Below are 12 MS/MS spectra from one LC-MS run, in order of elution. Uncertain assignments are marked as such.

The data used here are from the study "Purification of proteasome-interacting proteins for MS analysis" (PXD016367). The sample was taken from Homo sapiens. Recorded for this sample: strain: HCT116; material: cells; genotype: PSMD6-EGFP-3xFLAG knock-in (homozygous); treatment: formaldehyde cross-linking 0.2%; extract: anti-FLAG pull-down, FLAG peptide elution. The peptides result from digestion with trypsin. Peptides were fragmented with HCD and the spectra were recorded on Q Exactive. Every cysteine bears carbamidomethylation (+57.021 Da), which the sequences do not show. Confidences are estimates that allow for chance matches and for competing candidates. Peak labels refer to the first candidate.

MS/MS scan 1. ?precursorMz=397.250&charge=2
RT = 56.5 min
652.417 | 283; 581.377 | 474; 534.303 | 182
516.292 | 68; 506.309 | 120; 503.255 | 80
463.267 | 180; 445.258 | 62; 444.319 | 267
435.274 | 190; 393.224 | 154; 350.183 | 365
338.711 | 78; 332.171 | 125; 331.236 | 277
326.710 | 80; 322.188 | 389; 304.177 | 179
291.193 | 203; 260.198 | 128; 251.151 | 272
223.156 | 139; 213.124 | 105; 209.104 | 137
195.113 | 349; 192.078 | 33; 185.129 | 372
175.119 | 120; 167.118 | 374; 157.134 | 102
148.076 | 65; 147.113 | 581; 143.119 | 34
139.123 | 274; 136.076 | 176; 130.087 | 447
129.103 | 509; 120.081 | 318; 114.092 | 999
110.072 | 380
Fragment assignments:
147.113 → y1
260.198 → y2
331.236 → y3
444.319 → y4
581.377 → y5
291.193 → y5^2+
652.417 → y6
326.710 → y6^2+
213.124 → b2
350.183 → b3
463.267 → b4
534.303 → b5
129.103 → y1-H2O
130.087 → y1-NH3
195.113 → b2-H2O
332.171 → b3-H2O
445.258 → b4-H2O
516.292 → b5-H2O
114.092 → a1
185.129 → a2
322.188 → a3
435.274 → a4
506.309 → a5
209.104 → int AH
223.156 → int HL-CO
251.151 → int HL
393.224 → int AHLA
110.072 → imm. H
Candidate sequences: {"[Acetyl]-VAHLALK": 0.80, "another sequence or form": 0.20}

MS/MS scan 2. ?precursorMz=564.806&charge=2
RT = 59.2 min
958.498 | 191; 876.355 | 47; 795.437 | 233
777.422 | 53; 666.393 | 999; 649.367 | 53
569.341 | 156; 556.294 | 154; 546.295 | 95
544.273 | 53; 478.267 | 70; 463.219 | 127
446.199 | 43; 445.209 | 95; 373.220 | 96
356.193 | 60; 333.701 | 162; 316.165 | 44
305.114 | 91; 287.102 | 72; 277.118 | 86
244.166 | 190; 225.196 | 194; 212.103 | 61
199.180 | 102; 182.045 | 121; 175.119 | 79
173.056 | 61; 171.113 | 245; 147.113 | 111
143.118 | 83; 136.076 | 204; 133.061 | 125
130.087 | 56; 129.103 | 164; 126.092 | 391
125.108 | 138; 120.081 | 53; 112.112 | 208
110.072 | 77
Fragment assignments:
175.119 → y1
373.220 → y3
569.341 → y5
666.393 → y6
333.701 → y6^2+
795.437 → y7
958.498 → y8
171.113 → b1
463.219 → b3
356.193 → y3-NH3
649.367 → y6-NH3
777.422 → y7-H2O
316.165 → b2-H2O
445.209 → b3-H2O
143.118 → a1
556.294 → precursor-NH3^2+
136.076 → imm. Y
Candidate sequences: {"[Acetyl]-KYEPPVPTR": 0.90}
Elemental formula: C52H81N13O15 | Calculated mass: 1127.5975 Da | Explained intensity: 54% | Bond coverage: 6 of 8 | Order taken from the database: P5-V6, P7-T8

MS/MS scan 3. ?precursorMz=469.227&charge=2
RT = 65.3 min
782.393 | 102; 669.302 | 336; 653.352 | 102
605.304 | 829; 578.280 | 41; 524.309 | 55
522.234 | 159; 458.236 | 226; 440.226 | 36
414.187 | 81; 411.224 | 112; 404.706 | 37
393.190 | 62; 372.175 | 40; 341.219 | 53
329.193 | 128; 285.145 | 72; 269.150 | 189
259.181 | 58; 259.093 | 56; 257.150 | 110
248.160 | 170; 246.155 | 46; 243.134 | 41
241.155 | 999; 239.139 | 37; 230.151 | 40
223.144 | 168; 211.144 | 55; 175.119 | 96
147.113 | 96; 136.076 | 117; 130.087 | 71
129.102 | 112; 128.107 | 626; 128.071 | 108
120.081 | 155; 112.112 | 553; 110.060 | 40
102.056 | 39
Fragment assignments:
175.119 → y1
246.155 → y2
393.190 → y3
522.234 → y4
669.302 → y5
782.393 → y6
269.150 → b2
329.193 → y3-CH4SO
458.236 → y4-CH4SO
605.304 → y5-CH4SO
128.071 → a1
241.155 → a2
102.056 → imm. E
120.081 → imm. F
Candidate sequences: {"[Delta:H(2)C(2)]-ELFEM[Oxidation]AR": 0.85, "another sequence or form": 0.15}
Calculated mass: 936.4375 Da | Explained intensity: 54% | Bond coverage: 6 of 6 | Order taken from the database: none

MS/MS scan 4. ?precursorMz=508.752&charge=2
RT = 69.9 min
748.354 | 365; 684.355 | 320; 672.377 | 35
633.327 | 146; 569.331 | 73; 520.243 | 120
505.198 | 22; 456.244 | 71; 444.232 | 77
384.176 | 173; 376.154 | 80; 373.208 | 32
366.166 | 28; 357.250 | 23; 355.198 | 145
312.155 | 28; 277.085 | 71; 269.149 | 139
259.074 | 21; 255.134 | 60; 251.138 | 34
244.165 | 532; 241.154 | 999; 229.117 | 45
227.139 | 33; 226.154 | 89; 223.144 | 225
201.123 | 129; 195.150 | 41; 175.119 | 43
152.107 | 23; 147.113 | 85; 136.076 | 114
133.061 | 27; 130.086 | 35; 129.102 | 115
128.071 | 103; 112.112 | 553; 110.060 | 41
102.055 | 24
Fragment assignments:
147.113 → y1
244.165 → y2
373.208 → y3
520.243 → y4
633.327 → y5
748.354 → y6
269.149 → b2
384.176 → b3
129.102 → y1-H2O
130.086 → y1-NH3
226.154 → y2-H2O
227.139 → y2-NH3
355.198 → y3-H2O
456.244 → y4-CH4SO
569.331 → y5-CH4SO
684.355 → y6-CH4SO
251.138 → b2-H2O
366.166 → b3-H2O
128.071 → a1
241.154 → a2
201.123 → int LD-CO
229.117 → int LD
259.074 → int M[Oxidation]E-H2O
277.085 → int M[Oxidation]E
376.154 → int DIM[Oxidation]
505.198 → int DIM[Oxidation]E
102.055 → imm. E
Candidate sequences: {"[Delta:H(2)C(2)]-ELDIM[Oxidation]EPK": 0.80, "another sequence or form": 0.20}

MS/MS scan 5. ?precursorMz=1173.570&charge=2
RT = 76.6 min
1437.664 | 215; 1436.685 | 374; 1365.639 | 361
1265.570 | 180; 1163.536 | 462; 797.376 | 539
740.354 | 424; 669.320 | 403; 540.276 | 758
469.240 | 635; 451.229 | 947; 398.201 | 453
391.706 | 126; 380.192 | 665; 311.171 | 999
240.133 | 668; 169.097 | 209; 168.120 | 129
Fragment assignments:
1163.536 → y11
1365.639 → y13
1436.685 → y14
169.097 → b2
240.133 → b3
311.171 → b4
398.201 → b5
469.240 → b6
540.276 → b7
669.320 → b8
740.354 → b9
797.376 → b10
380.192 → b5-H2O
451.229 → b6-H2O
Candidate sequences: {"[Delta:H(2)C(2)]-AAAASAAEAGIATTGTEDSDDALLK": 0.90}
Calculated mass: 2345.1234 Da | Explained intensity: 92% | Bond coverage: 12 of 24 | Order taken from the database: A1-A2, G15-K25

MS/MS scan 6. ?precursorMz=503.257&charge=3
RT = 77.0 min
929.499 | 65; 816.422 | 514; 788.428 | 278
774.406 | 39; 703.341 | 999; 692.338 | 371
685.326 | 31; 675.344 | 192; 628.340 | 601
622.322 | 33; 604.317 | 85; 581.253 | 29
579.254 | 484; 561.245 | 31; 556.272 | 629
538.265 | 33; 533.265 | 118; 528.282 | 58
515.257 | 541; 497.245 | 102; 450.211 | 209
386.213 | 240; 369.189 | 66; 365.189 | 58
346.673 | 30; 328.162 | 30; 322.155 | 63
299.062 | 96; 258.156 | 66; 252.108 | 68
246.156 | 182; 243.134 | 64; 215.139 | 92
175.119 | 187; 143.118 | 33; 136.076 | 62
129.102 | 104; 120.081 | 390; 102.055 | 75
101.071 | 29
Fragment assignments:
175.119 → y1
322.155 → y2
450.211 → y3
579.254 → y4
692.338 → y5
346.673 → y5^2+
328.162 → b2
556.272 → b4
703.341 → b5
816.422 → b6
929.499 → b7
258.156 → y2-CH4SO
386.213 → y3-CH4SO
515.257 → y4-CH4SO
561.245 → y4-H2O
628.340 → y5-CH4SO
538.265 → b4-H2O
685.326 → b5-H2O
675.344 → a5
788.428 → a6
215.139 → int LE-CO
243.134 → int LE
101.071 → imm. Q
102.055 → imm. E
120.081 → imm. F
Candidate sequences: {"[Acetyl]-ERVEFILEQM[Oxidation]R": 0.40, "another sequence or form": 0.60}

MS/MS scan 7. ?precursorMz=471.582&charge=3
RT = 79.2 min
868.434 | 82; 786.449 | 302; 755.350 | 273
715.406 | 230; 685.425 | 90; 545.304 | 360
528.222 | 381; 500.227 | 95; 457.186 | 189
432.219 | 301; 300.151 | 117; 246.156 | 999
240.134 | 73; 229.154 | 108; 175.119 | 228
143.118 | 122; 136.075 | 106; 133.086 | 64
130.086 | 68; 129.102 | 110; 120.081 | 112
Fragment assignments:
175.119 → y1
246.156 → y2
432.219 → y4
545.304 → y5
715.406 → y7
786.449 → y8
457.186 → b4
528.222 → b5
755.350 → b8
868.434 → b9
500.227 → a5
Candidate sequences: {"H[Oxidation]VGM[Oxidation]AVAGLLADAR": 0.70, "another sequence or form": 0.30}

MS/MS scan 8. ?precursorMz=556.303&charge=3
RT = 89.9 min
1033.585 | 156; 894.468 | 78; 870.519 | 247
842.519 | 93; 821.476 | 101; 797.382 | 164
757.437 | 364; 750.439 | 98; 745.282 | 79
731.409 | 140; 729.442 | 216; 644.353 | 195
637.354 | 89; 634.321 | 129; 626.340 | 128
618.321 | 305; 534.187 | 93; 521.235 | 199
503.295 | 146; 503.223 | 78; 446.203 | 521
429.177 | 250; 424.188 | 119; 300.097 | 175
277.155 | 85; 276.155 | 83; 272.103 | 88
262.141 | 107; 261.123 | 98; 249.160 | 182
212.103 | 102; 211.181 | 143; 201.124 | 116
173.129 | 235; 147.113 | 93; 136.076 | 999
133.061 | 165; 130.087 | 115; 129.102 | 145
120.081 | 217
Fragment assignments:
147.113 → y1
262.141 → y2
521.235 → y4
261.123 → y4^2+
634.321 → y5
797.382 → y6
644.353 → b6
757.437 → b7
870.519 → b8
1033.585 → b9
129.102 → y1-H2O
130.087 → y1-NH3
446.203 → y3-H2O
503.223 → y4-H2O
626.340 → b6-H2O
729.442 → a7
173.129 → int SL-CO
201.124 → int SL
249.160 → int LY-CO
277.155 → int LY
120.081 → imm. F
136.076 → imm. Y
Candidate sequences: {"RPFGVSLLYIGW[Oxidation]DK": 0.75, "another sequence or form": 0.25}

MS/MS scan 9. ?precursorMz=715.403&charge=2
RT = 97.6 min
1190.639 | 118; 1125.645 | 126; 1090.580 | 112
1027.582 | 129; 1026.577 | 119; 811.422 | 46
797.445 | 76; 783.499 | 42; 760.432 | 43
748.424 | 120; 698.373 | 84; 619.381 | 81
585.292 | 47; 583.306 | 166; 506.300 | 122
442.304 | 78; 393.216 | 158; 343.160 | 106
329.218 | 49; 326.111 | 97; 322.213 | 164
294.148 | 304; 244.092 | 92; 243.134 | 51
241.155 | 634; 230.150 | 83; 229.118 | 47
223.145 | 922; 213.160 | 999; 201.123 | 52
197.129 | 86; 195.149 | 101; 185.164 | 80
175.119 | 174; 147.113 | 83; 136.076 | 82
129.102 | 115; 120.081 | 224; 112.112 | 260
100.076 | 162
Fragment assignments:
147.113 → y1
294.148 → y2
393.216 → y3
506.300 → y4
619.381 → y5
748.424 → y6
1090.580 → y9
241.155 → b2
583.306 → b5
811.422 → b7
129.102 → y1-H2O
230.150 → y2-CH4SO
329.218 → y3-CH4SO
442.304 → y4-CH4SO
783.499 → y7-CH4SO
1026.577 → y9-CH4SO
1125.645 → y10-CH4SO
223.145 → b2-H2O
322.213 → b3-H2O
112.112 → a1
213.160 → a2
201.123 → int TV
229.118 → int EV
243.134 → int EL
244.092 → int NE
343.160 → int VNE
1027.582 → y9-CH4SO 13C
Candidate sequences: {"[Delta:H(2)C(2)]-ITVNEVELLVM[Oxidation]K": 0.90}
Calculated mass: 1428.7898 Da | Explained intensity: 79% | Bond coverage: 9 of 11 | Order taken from the database: I1-T2, N4-E5

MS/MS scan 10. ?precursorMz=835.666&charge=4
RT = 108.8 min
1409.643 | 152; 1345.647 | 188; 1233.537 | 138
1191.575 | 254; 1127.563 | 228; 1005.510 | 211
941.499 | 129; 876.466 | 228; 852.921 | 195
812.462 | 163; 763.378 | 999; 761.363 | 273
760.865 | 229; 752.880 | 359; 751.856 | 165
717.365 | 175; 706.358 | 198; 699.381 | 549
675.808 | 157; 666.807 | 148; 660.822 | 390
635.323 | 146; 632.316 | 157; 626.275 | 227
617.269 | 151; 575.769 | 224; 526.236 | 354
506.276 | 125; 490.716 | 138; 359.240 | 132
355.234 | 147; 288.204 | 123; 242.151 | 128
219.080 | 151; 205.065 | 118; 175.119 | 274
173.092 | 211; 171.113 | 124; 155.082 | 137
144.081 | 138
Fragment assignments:
175.119 → y1
288.204 → y2
359.240 → y3
575.769 → y10^2+
1409.643 → y13
626.275 → b13^2+
675.808 → b14^2+
760.865 → b16^2+
852.921 → b18^2+
761.363 → y7-H2O
1233.537 → b13-H2O
617.269 → b13-H2O^2+
666.807 → b14-H2O^2+
751.856 → b16-H2O^2+
173.092 → a2
242.151 → int GIA
355.234 → int LGIA
Candidate sequences: {"EAPADM[Oxidation]GAHQGVAVLGIALIAMGEEIGAEM[Dioxidation]ALR": 0.20, "EAPADM[Oxidation]GAHQGVAVLGIALIAM[Dioxidation]GEEIGAEMALR": 0.15, "another sequence or form": 0.65}

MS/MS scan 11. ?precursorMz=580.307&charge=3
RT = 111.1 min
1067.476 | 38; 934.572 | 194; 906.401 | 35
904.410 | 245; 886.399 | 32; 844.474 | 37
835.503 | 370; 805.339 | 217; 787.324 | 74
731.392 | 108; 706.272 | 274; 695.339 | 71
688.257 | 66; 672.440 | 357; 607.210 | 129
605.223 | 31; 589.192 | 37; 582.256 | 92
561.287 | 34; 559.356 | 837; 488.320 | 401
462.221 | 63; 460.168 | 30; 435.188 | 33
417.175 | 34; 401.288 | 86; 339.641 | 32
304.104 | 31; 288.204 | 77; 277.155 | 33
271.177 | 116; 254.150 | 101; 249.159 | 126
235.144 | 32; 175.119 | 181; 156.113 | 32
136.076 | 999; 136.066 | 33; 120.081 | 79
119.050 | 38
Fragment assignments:
175.119 → y1
288.204 → y2
401.288 → y3
488.320 → y4
559.356 → y5
672.440 → y6
835.503 → y7
934.572 → y8
460.168 → b4
706.272 → b6
805.339 → b7
904.410 → b8
1067.476 → b9
271.177 → y2-NH3
589.192 → b5-H2O
688.257 → b6-H2O
787.324 → b7-H2O
886.399 → b8-H2O
249.159 → int YL-CO
277.155 → int YL
136.076 → imm. Y
Candidate sequences: {"TN[Deamidated]DQM[Oxidation]VVVYLASLIR": 0.80, "TNDQ[Deamidated]M[Oxidation]VVVYLASLIR": 0.15}

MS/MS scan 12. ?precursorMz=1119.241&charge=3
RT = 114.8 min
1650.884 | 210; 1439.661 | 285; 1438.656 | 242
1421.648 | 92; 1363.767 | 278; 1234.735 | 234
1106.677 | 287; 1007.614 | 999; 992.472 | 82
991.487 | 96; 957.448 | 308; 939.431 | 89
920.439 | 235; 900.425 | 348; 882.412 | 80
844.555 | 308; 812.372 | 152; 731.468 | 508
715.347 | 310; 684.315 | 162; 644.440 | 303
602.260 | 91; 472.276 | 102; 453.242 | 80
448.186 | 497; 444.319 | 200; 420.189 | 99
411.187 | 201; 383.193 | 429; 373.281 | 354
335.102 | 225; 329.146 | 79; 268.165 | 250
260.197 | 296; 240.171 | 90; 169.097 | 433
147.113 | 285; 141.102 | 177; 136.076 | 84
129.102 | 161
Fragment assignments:
147.113 → y1
260.197 → y2
373.281 → y3
444.319 → y4
644.440 → y6
731.468 → y7
844.555 → y8
1007.614 → y9
1106.677 → y10
1234.735 → y11
1363.767 → y12
1650.884 → y15
448.186 → b5
602.260 → b7
715.347 → b8
900.425 → b10
957.448 → b11
1438.656 → b16
129.102 → y1-H2O
882.412 → b10-H2O
939.431 → b11-H2O
1421.648 → b16-NH3
420.189 → a5
141.102 → int AP-CO
169.097 → int AP
268.165 → int PGL
329.146 → int AEQ
335.102 → int GGGM[Dioxidation]
383.193 → int PAVD
411.187 → int PPTD
453.242 → int PGLGQ
136.076 → imm. Y
1439.661 → b16 13C
Candidate sequences: {"LGGGM[Dioxidation]PGLGQGPPTDAPAVDTAEQVYISSLALLK": 0.85, "another sequence or form": 0.15}
Elemental formula: C147H239N37O50S | Calculated mass: 3354.7017 Da | Explained intensity: 91% | Bond coverage: 18 of 33 | Order taken from the database: L1-M5, P6-G7, G9-Q10, P12-A16, P17-V19, D20-A22, S29-L30